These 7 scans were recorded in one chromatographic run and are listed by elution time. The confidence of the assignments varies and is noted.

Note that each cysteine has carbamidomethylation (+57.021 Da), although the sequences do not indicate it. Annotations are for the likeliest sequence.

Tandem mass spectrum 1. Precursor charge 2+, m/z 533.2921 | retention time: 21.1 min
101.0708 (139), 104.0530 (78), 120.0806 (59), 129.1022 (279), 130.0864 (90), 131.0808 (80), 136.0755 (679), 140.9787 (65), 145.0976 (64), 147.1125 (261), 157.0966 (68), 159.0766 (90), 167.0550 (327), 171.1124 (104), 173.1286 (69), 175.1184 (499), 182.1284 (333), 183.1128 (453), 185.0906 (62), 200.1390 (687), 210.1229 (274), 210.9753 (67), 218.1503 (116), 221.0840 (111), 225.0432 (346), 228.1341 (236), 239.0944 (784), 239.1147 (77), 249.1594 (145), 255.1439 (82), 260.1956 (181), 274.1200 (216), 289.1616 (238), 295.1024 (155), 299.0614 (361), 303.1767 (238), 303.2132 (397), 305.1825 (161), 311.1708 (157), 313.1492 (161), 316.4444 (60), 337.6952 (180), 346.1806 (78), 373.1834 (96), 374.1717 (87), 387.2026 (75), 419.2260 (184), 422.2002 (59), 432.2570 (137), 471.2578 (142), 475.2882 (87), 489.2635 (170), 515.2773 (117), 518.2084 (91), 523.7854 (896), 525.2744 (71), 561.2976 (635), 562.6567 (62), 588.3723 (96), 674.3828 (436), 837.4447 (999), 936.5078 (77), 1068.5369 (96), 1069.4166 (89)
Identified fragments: 837.44 [y6]; 523.79 [p-H2O 2+]; 200.14 [a2]; 136.08 [Y immonium]; 561.30 [y4]; 175.12 [y1]; 674.38 [y5]; 303.21 [y2]; 210.12 [b2-H2O]; 228.13 [b2]; 419.23 [y6 2+]; 337.70 [y5 2+]; 101.07 [a1]; 432.26 [y3]; 373.18 [b3-H2O]; 374.17 [b3-NH3]; 936.51 [y7]
Assignment: QVYIEEKR as its M+1 isotope [very high]
Modified residues: none
Formula: C47H77N13O15
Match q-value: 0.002
Measured neutral mass: 1064.570 Da (M+1 peak)

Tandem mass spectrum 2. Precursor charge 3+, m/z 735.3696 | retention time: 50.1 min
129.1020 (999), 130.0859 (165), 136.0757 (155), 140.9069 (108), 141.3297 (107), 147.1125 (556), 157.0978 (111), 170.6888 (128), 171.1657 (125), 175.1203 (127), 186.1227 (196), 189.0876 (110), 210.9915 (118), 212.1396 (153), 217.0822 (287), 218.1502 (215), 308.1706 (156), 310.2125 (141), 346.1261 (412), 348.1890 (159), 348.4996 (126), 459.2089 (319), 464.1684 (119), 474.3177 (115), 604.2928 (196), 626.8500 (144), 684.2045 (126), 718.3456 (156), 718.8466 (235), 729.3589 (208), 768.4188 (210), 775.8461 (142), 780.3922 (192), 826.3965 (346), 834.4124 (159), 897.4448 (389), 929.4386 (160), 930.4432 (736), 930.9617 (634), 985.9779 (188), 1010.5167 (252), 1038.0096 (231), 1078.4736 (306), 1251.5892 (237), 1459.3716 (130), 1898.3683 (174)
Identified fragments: 129.10 [y1-H2O]; 930.44 [y17 2+]; 147.11 [y1]; 459.21 [y4-NH3]; 1078.47 [y9]; 718.85 [y13 2+ isotope]; 1038.01 [y19 2+]; 768.42 [b7]; 729.36 [p-NH3 3+]; 604.29 [y5]; 985.98 [y18-NH3 2+]; 130.09 [y1-NH3]; 834.41 [y7]; 718.35 [y13 2+]; 775.85 [y14 2+]; 310.21 [PLV internal]
Assignment: KSQPLVDTAGKDEVMQEAEK as its M+1 isotope [high]
Modified residues: none
Formula: C92H155N25O35S
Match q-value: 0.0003
Measured neutral mass: 2203.087 Da (M+1 peak)

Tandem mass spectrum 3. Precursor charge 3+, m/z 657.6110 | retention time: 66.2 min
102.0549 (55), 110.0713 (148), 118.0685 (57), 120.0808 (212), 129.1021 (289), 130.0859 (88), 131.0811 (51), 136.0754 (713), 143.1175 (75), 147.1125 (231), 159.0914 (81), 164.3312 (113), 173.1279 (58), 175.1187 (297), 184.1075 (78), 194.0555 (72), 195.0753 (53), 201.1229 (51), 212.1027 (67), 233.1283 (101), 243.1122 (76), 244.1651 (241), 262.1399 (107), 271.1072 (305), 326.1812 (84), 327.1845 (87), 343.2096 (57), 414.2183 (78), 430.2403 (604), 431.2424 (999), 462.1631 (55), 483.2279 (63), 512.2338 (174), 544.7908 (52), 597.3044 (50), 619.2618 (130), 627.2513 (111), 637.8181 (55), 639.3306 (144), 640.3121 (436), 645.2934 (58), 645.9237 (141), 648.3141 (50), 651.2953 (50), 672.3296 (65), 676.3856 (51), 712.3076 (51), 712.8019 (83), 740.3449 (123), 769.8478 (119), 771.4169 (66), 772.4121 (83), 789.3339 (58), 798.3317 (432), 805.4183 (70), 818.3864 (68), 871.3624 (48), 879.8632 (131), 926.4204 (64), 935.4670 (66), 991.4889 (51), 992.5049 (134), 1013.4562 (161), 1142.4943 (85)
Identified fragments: 136.08 [Y immonium]; 798.33 [y14 2+]; 129.10 [y1-H2O]; 147.11 [y1]; 512.23 [y4]; 1013.46 [y8]; 110.07 [H immonium]; 879.86 [y15 2+]; 619.26 [y16 3+]; 740.34 [y6]; 262.14 [y2]; 130.09 [y1-NH3]; 1142.49 [y9]; 159.09 [W immonium]; 184.11 [a2]; 212.10 [b2]; 926.42 [y7]; 789.33 [y14-H2O 2+]; 102.05 [E immonium]; 195.08 [b2-NH3]; 712.31 [y12 2+]
Assignment: NPYGDGSHESWLDSYDK as its M+1 isotope [very high]
Modified residues: none
Formula: C86H116N22O32
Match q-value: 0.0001
Measured neutral mass: 1969.811 Da (M+1 peak)

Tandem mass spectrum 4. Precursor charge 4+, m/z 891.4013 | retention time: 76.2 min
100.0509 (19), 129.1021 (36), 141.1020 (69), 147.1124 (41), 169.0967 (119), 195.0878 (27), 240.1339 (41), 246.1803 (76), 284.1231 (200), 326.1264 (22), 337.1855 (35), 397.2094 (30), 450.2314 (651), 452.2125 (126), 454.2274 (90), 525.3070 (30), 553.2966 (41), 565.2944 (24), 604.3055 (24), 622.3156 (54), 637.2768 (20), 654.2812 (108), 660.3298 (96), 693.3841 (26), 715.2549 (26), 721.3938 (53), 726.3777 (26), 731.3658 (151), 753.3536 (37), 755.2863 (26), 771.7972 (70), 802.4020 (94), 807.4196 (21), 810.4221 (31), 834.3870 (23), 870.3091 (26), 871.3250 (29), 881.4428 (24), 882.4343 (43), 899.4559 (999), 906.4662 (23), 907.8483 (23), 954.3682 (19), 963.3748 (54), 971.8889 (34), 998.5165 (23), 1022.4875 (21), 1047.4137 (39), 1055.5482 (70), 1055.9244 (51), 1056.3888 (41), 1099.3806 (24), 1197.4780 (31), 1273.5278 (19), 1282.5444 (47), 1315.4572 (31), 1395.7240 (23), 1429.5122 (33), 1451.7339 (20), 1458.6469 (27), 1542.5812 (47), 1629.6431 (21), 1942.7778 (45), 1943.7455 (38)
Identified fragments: 899.46 [y9]; 450.23 [y9 2+]; 284.12 [PAD internal]; 731.37 [y7]; 452.21 [PAPAD internal]; 169.10 [AP internal]; 660.33 [y6]; 802.40 [y8]; 454.23 [PADLG internal]; 246.18 [y2]; 1055.55 [y11]; 771.80 [b13 2+]; 141.10 [AP-CO internal]; 963.37 [b18-NH3 2+]; 1055.92 [b20 2+]; 1542.58 [b13]; 1282.54 [b25 2+]; 1942.78 [b18]; 882.43 [y9-NH3]; 240.13 [APA internal]; 147.11 [y1]; 553.30 [PADLGV internal]; 1047.41 [b20-NH3 2+]; 129.10 [y1-H2O]; 337.19 [APAP internal]; 971.89 [b18 2+]; 1429.51 [b12]; 1197.48 [b23 2+]; 1315.46 [b11]; 810.42 [y17 2+]; 397.21 [PADL internal]; 195.09 [b2]; 715.25 [b12 2+]; 870.31 [b7]; 755.29 [b6]; 726.38 [y15 2+]; 565.29 [PAPADL internal]; 881.44 [y9-H2O]; 1099.38 [b9]; 998.52 [y10]; 907.85 [b16 2+]; 326.13 [b3]; 1629.64 [b14]; 1451.73 [y15]; 1273.53 [b25-H2O 2+]
Assignment: GHMWNEDNDSENLSQGGAPAPADLGVPAAGNQDVK as its M+1 isotope [very high]
Modified residues: none
Formula: C148H225N45O56S
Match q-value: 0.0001
Measured neutral mass: 3561.576 Da (M+1 peak)

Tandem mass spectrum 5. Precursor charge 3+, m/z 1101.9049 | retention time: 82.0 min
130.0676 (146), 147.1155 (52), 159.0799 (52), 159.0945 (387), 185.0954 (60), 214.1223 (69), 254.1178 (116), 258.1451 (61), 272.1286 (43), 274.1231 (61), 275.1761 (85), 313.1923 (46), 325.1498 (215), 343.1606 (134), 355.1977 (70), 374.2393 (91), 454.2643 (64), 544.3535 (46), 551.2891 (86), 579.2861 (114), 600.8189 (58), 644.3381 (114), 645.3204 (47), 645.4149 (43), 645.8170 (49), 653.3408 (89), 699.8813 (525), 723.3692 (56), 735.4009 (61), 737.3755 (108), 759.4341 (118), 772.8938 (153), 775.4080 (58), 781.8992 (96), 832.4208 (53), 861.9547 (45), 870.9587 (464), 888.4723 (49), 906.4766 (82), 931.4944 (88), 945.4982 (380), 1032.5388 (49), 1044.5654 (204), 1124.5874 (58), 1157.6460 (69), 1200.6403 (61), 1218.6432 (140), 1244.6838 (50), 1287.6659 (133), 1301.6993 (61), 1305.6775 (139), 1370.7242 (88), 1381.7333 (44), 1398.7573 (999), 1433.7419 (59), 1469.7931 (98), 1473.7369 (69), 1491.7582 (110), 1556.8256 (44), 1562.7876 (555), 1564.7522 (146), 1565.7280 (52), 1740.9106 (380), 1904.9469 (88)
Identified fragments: 1398.76 [y14]; 1562.79 [b15]; 699.88 [y14 2+]; 870.96 [y18 2+]; 1740.91 [y18]; 945.50 [y9]; 1044.57 [y10]; 772.89 [b15-H2O 2+]; 1218.64 [b12]; 1305.68 [b13]; 343.16 [APSS internal]; 1287.67 [b13-H2O]; 759.43 [y7]; 579.29 [b5]; 644.34 [b13-H2O 2+]; 1491.76 [b14]; 737.38 [b14-H2O 2+]; 1469.79 [y15]; 781.90 [b15 2+]; 374.24 [y3]; 653.34 [b13 2+]; 1904.95 [b19]; 931.49 [b9]; 551.29 [b11-H2O 2+]; 906.48 [y19 2+]; 355.20 [PGSL internal]; 1157.65 [y11]; 1473.74 [b14-H2O]; 454.26 [PVGVT internal]; 1301.70 [y13]; 258.15 [y2-NH3]; 735.40 [y15 2+]; 1200.64 [b12-H2O]; 775.41 [b7]; 600.82 [b12-H2O 2+]; 1244.68 [y12]; 888.47 [y8]; 1032.54 [b10]; 861.95 [y18-H2O 2+]; 1381.73 [y14-NH3]; 1556.83 [y16]
Assignment: IEQAHPVGVTSVSWAPSSAPGSLVGENTGLVQK as its M+1 isotope [very high]
Modified residues: none
Formula: C145H232N40O48
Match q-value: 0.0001
Measured neutral mass: 3302.693 Da (M+1 peak)

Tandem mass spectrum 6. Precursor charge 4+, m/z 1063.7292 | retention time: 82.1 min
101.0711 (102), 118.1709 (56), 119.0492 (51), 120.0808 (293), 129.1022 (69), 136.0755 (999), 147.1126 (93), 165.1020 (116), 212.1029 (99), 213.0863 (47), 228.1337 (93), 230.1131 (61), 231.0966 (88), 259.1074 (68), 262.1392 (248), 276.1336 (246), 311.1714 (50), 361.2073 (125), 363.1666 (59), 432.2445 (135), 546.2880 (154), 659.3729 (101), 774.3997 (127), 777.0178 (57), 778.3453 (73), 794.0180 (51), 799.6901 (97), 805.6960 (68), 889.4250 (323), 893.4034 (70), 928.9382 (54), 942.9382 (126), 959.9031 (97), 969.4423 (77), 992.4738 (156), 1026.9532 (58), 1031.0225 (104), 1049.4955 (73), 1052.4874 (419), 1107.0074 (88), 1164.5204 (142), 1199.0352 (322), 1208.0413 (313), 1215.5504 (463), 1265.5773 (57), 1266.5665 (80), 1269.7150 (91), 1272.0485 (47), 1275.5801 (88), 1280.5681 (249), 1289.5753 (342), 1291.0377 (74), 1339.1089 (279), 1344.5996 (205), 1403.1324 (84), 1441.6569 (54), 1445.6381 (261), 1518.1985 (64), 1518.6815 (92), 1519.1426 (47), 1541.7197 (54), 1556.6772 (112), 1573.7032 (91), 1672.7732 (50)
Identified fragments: 136.08 [Y immonium]; 1215.55 [y10]; 1052.49 [y9]; 1289.58 [b23 2+]; 889.43 [y8]; 1199.04 [b22-H2O 2+]; 1208.04 [b22 2+]; 120.08 [F immonium]; 1339.11 [b24 2+]; 1445.64 [y12]; 1280.57 [b23-H2O 2+]; 262.14 [y2]; 276.13 [b2]; 1344.60 [y11]; 992.47 [b18 2+]; 546.29 [y5]; 1164.52 [b21 2+]; 432.24 [y4]; 774.40 [y7]; 942.94 [b17 2+]; 361.21 [y3]; 1556.68 [y13-NH3]; 101.07 [Q immonium]; 659.37 [y6]; 212.10 [QT-H2O internal]; 147.11 [y1]; 228.13 [VQ internal]; 1573.70 [y13]; 1107.01 [b20 2+]; 231.10 [TE internal]; 1403.13 [b25 2+]; 969.44 [b26 3+]; 778.35 [y13-H2O 2+]; 1049.50 [b19 2+]; 893.40 [b16 2+]; 129.10 [y1-H2O]; 805.70 [b22 3+]; 259.11 [b2-NH3]; 230.11 [QT internal]; 363.17 [b3]; 1441.66 [b12]; 1672.77 [y14]; 213.09 [TE-H2O internal]
Assignment: FQSLEAEDDRLHTEGGVVNDDSYVQTEYYDDLNAVDK as its M+2 isotope [very high]
Modified residues: none
Formula: C182H269N47O71
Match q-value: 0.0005
Measured neutral mass: 4250.888 Da (M+2 peak)

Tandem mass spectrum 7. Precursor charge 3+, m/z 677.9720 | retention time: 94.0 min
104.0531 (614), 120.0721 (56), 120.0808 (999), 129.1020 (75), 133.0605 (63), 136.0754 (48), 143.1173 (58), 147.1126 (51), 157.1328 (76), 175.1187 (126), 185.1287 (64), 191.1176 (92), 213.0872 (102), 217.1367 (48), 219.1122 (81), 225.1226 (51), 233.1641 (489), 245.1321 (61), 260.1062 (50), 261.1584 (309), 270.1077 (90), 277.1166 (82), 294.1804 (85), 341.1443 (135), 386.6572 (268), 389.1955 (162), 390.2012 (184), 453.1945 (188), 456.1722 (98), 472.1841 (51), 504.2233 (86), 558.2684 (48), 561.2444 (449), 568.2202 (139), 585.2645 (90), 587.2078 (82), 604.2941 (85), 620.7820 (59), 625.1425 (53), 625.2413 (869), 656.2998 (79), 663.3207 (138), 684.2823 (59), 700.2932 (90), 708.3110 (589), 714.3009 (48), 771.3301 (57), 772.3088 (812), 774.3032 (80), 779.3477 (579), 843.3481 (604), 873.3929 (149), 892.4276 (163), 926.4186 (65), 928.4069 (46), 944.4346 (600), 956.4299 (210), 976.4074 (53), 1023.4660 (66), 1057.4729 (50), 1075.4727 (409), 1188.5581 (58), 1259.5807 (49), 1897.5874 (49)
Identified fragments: 120.08 [F immonium]; 625.24 [y5]; 772.31 [y6]; 104.05 [M immonium]; 843.35 [y7]; 944.43 [b9]; 708.31 [y6-CH4SO]; 779.35 [y7-CH4SO]; 233.16 [a2]; 561.24 [y5-CH4SO]; 1075.47 [b10]; 261.16 [b2]; 386.66 [y6 2+]; 956.43 [y8]; 453.19 [y3]; 390.20 [b3]; 892.43 [y8-CH4SO]; 389.20 [y3-CH4SO]; 873.39 [b8]; 568.22 [y4]; 341.14 [PDGA internal]; 175.12 [y1]; 213.09 [DP internal]; 191.12 [AF-CO internal]; 585.26 [PDGAML internal]; 270.11 [PDG internal]; 504.22 [y4-CH4SO]; 604.29 [b5]; 277.12 [FE internal]; 219.11 [AF internal]; 656.30 [p-CH4SO 3+]; 157.13 [LA-CO internal]; 1023.47 [y9-CH4SO]; 926.42 [b9-H2O]; 185.13 [LA internal]; 245.13 [ML internal]; 1188.56 [b11]; 472.18 [PDGAM internal]; 260.11 [GAM internal]; 1057.47 [b10-H2O]; 1259.58 [b12]; 714.30 [y13 2+]; 217.14 [ML-CO internal]
Assignment: LFEVDPDGAMLAFGDMM(+15.99)R as its M+1 isotope [low]; alternatively LFEVDPDGAMLAFGDM(+15.99)MR as its M+1 isotope [low]
Measured neutral mass: 2030.894 Da (M+1 peak)

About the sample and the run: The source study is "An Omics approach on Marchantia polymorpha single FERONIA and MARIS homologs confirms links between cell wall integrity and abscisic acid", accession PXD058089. The sample derives from Marchantia polymorpha. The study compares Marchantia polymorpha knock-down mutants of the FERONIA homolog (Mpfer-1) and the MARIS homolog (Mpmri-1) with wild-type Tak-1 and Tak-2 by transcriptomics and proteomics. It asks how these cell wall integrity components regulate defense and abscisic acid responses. Conditions of this sample: run type: fraction series; material: thallus with rhizoids; pooled conditions: Tak-1, Tak-2, Mpfer-1, Mpmri-1; extract: strong cation exchange fractionation; fraction: SCX fraction 7. Proteolysis: trypsin. Fragmentation by HCD; spectra measured on Q Exactive Plus.